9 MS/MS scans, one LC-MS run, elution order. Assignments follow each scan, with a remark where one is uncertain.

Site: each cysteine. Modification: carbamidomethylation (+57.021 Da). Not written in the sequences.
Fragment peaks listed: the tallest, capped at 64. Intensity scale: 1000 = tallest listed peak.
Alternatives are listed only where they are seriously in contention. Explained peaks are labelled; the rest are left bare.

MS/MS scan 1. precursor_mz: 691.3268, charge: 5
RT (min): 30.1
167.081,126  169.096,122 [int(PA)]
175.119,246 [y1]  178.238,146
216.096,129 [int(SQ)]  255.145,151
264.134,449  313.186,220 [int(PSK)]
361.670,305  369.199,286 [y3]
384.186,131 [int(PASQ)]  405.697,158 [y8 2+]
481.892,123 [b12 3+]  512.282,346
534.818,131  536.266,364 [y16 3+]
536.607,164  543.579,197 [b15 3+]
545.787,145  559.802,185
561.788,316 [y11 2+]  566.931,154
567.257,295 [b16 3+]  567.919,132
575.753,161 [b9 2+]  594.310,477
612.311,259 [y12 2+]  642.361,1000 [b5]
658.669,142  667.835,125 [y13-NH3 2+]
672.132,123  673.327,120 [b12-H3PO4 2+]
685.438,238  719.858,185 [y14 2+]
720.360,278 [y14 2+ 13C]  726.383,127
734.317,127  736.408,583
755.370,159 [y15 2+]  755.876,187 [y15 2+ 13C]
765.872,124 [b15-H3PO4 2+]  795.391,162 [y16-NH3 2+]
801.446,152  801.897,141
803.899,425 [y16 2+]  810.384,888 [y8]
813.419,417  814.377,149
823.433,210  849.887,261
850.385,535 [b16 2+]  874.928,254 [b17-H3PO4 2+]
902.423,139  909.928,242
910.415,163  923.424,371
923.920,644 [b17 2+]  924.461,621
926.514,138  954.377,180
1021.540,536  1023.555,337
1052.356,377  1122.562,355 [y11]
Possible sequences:
  RRSLEPS(ph)EN(deam)VHGAGGAFPASQTPSKPASADGHR - 90%

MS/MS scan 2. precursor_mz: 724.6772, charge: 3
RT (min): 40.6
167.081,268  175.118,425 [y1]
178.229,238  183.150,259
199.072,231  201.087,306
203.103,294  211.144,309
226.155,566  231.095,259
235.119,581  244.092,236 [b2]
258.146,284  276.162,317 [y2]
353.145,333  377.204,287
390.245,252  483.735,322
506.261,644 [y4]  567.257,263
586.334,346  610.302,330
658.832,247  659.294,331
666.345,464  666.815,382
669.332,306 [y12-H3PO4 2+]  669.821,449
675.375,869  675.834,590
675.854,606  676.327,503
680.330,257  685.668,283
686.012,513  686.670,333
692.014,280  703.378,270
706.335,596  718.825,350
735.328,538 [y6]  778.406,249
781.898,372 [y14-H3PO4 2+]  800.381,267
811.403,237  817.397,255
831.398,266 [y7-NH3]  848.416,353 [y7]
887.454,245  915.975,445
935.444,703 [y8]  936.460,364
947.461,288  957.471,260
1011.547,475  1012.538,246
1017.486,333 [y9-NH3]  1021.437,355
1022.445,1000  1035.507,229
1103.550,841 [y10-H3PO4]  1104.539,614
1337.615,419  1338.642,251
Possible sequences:
  QDGPLPKPHS(ph)VSLNDTETR at M+1 - 95%

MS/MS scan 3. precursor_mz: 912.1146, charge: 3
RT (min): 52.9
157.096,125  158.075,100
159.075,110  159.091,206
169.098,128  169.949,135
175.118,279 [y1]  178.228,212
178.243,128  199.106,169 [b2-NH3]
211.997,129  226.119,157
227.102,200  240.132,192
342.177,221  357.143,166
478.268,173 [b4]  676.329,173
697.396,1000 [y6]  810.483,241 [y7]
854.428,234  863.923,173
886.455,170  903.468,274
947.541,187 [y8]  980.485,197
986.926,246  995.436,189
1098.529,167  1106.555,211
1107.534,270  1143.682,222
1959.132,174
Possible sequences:
  KSVYGVTDETQSQS(ph)PVHIPSQPIR at M+1 - 50%
  KSVYGVTDETQS(ph)QSPVHIPSQPIR at M+1 - 15%
  KSVYGVT(ph)DETQSQSPVHIPSQPIR at M+1 - 5%
  KSVYGVTDET(ph)QSQSPVHIPSQPIR at M+1 - 5%

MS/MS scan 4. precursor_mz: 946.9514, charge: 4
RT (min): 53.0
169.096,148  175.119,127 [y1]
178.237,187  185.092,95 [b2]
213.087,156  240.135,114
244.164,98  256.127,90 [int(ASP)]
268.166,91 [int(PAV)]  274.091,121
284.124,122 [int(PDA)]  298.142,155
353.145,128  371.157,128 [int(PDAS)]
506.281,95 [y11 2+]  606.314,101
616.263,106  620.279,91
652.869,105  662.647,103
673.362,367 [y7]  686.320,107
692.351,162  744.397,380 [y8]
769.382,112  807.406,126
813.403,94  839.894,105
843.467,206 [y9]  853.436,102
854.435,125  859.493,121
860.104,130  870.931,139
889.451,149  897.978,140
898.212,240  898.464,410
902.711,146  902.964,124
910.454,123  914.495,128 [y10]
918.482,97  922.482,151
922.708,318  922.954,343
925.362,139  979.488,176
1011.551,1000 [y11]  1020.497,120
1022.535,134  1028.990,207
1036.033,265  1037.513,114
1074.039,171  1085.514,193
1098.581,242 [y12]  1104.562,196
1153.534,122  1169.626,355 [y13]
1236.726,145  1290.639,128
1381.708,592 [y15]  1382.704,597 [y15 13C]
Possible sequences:
  SPLRT(ph)S(ph)INSLRSEHTN(deam)GAALHPDASPAVAGSPAVSR - 30%
  S(ph)PLRTS(ph)INSLRSEHTNGAALHPDASPAVAGSPAVSR at M+1 - 5%
  SPLRT(ph)S(ph)IN(deam)SLRSEHTNGAALHPDASPAVAGSPAVSR - 5%
  S(ph)PLRTSINSLRS(ph)EHTNGAALHPDASPAVAGSPAVSR at M+1 - 5%

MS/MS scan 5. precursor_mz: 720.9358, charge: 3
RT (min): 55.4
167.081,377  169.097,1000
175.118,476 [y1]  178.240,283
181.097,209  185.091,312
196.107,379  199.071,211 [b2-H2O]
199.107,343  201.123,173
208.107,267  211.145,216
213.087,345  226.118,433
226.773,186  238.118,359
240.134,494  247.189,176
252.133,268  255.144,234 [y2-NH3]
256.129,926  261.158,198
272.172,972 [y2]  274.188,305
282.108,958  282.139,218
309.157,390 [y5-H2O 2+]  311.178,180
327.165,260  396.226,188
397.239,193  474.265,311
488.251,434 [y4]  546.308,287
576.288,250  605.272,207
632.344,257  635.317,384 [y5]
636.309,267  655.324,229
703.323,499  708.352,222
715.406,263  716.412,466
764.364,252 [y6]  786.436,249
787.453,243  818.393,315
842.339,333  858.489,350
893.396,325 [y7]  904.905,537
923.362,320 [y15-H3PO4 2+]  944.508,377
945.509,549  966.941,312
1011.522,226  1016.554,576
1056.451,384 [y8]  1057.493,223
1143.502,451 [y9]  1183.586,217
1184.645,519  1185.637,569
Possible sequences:
  ESYS(ph)DSMHSYEEFSEPR at M+1 - 40%
  ES(ph)YSDSMHSYEEFSEPR at M+1 - 25%
  ESYSDS(ph)MHSYEEFSEPR at M+1 - 20%
  ESY(ph)SDSMHSYEEFSEPR at M+1 - 15%

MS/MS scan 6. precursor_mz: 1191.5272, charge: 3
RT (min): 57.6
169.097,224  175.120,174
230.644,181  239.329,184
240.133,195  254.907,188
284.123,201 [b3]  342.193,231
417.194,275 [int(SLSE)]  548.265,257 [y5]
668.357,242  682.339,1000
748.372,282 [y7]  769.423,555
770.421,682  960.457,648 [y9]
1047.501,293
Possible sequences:
  DPAPPSPTSTS(ph)PAVQPGEEAQGDDLSPDSLSEQGK at M+1 - 25%
  DPAPPS(ph)PTSTSPAVQPGEEAQGDDLSPDSLSEQGK at M+1 - 20%
  DPAPPSPTS(ph)TSPAVQPGEEAQGDDLSPDSLSEQGK at M+1 - 5%

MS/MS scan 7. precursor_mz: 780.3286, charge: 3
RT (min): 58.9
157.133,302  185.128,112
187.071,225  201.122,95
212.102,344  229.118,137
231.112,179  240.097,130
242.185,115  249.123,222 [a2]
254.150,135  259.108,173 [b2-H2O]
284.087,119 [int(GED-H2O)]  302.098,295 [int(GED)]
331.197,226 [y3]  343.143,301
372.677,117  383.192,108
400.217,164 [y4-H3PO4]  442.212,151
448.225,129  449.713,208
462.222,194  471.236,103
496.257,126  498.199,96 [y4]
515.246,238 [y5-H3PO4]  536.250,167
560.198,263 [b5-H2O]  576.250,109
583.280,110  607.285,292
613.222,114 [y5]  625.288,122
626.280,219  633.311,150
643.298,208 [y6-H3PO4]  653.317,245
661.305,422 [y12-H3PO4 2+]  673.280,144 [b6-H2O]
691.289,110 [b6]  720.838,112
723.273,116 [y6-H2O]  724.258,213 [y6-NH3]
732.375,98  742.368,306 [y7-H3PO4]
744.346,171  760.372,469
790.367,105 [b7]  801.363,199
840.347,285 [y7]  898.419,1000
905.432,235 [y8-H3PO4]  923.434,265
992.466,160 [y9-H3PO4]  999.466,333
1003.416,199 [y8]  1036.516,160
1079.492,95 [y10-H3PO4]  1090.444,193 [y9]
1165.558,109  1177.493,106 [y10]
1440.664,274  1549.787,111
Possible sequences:
  EFGEDLVEQNSSYVQDS(ph)PSK at M+1 - 95%

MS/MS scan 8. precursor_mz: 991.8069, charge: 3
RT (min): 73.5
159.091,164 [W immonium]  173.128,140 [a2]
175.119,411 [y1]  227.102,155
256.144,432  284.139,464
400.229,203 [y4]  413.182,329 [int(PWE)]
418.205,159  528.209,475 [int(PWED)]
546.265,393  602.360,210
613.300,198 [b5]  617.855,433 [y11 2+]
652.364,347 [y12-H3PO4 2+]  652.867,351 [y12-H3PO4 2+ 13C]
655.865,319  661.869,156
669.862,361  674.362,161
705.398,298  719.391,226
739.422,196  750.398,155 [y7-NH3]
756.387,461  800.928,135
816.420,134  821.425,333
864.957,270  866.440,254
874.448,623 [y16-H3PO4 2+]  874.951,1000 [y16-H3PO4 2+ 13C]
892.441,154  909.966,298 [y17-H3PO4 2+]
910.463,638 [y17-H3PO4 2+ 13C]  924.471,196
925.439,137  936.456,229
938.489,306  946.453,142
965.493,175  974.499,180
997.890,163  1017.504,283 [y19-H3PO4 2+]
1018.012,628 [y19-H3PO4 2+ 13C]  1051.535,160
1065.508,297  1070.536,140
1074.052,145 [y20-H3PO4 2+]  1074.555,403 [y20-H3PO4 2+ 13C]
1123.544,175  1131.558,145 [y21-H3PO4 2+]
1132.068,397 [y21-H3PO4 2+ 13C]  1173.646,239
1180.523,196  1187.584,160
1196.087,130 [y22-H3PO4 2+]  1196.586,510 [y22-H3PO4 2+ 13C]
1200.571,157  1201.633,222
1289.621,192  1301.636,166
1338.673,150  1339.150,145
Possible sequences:
  LSPWEDLSQAPTMDS(ph)PLEKNPRPAGR at M+1 - 85%
  LSPWEDLSQ(deam)APT(ph)MDSPLEKNPRPAGR - 5%

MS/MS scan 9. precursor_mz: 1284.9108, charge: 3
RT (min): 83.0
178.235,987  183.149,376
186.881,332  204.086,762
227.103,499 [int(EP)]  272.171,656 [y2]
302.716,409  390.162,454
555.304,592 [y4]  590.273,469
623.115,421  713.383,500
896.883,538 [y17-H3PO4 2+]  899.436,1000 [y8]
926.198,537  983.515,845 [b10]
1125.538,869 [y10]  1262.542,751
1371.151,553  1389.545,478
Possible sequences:
  GSKETAAQPLPLYDTPYEPEDEGAS(ph)PEGEGTPWPR at M+1 - 55%

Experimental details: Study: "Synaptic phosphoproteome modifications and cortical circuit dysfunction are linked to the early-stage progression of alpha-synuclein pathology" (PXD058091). The sample was sourced from Mus musculus. Conditions of this sample: strain: C57; material: sensorimotor cortex homogenate; treatment: alpha-synuclein preformed fibrils; time: 3 months post-injection; extract: phosphopeptide enrichment (PolyMAC). Digestion protease: trypsin. Mass spectrometer: Orbitrap Fusion Lumos. Fragmentation method: HCD.